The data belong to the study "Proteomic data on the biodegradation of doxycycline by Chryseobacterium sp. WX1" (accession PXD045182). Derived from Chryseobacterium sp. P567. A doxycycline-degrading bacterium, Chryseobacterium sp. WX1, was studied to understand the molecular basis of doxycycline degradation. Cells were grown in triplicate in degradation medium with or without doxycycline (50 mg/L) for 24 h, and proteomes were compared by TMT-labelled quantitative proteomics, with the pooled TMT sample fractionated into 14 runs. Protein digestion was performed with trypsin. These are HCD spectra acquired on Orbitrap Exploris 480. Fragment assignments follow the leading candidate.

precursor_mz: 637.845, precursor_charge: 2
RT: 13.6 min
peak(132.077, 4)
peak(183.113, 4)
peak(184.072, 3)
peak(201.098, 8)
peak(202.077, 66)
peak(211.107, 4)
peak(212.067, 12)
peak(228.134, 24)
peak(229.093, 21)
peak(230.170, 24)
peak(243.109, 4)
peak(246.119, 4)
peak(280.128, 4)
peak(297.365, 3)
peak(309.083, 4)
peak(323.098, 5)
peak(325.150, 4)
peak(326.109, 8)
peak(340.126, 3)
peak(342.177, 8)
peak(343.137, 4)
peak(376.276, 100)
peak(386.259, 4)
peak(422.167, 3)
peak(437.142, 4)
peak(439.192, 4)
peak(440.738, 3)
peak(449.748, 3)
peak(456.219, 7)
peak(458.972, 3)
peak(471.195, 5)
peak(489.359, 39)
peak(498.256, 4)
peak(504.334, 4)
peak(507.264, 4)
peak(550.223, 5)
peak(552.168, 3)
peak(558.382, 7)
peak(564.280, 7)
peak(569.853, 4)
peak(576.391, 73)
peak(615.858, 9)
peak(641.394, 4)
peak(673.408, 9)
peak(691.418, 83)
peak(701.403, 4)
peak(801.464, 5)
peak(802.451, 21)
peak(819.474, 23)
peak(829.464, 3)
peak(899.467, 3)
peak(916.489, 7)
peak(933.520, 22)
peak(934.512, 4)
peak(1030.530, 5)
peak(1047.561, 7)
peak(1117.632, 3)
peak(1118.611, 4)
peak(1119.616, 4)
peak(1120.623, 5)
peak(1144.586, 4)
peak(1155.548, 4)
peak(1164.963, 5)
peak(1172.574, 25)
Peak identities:
  376.276 y_1
  691.418 y_4
  576.391 y_3
  489.359 y_2
  228.134 b_2
  230.170 cleaved tag
  819.474 y_5
  933.520 y_6
  229.093 int(NN)
  802.451 y_5-NH3
  673.408 y_4-H2O
  342.177 b_3
  201.098 int(NN-CO)
  1047.561 y_7
  916.489 y_6-NH3
  558.382 y_3-H2O
  456.219 b_4
  801.464 y_5-H2O
  1030.530 y_7-NH3
  471.195 int(NNNQ)
  211.107 b_2-NH3
  343.137 int(NNN)
  439.192 b_4-NH3
  1144.586 y_8-NH3
  243.109 int(NQ)
  325.150 b_3-NH3
Candidate: INNNQDSLK(tmt)
Certainty: probable
Other candidates: none
PTMs: a TMT 6/10/11-plex tag on K9
Elemental formula: C50[13C]4H92N15[15N]O19
Explained intensity: 68%
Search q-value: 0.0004
Precursor neutral mass: 1273.675 Da
Residues the ladder does not order: I1-N2